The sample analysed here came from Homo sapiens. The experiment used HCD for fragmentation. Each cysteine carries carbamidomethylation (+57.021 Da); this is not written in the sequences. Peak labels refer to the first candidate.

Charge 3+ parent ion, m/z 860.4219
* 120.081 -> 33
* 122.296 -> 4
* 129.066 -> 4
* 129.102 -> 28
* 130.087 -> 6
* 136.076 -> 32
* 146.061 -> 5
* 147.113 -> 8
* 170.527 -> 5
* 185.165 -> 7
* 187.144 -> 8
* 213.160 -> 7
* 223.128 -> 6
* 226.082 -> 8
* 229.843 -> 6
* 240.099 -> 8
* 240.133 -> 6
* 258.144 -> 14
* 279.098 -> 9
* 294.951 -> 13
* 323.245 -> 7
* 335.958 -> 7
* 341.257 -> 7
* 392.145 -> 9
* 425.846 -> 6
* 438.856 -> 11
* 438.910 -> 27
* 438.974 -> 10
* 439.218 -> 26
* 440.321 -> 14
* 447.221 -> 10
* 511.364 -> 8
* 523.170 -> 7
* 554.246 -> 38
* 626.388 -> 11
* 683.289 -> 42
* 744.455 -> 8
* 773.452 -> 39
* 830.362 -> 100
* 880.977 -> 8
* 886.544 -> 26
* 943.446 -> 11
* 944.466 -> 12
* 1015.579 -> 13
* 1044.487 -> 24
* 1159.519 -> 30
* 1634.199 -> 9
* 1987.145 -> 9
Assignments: 120.08 = immonium F | 129.10 = y1-H2O | 130.09 = y1-NH3 | 136.08 = immonium Y | 147.11 = y1 | 185.17 = VL-CO internal | 213.16 = VL internal | 258.14 = y2-H2O | 279.10 = YD internal | 323.25 = b3-H2O | 341.26 = b3 | 392.15 = FED internal | 439.22 = y3 | 440.32 = b4 | 447.22 = ADFL internal | 511.36 = b5 | 554.25 = y4 | 626.39 = b6 | 683.29 = y5 | 773.45 = b7 | 830.36 = y6 | 886.54 = b8 | 943.45 = y7 | 1015.58 = b9 | 1044.49 = y8 | 1159.52 = y9
ID: KVLVADFLEQNYDTIFEDYEK
Confidence in the match: high
Also possible: n/a
Mods: none; Elemental formula: C119H175N25O39; Monoisotopic mass: 2578.2479 Da; Precursor mass error: -1.6 ppm; Matched intensity: 75%; Bonds covered: 15 of 20; Protein match: Calcium-binding protein 39-like (CAB39L, Q9H9S4); Location: 195-215; Species: Homo sapiens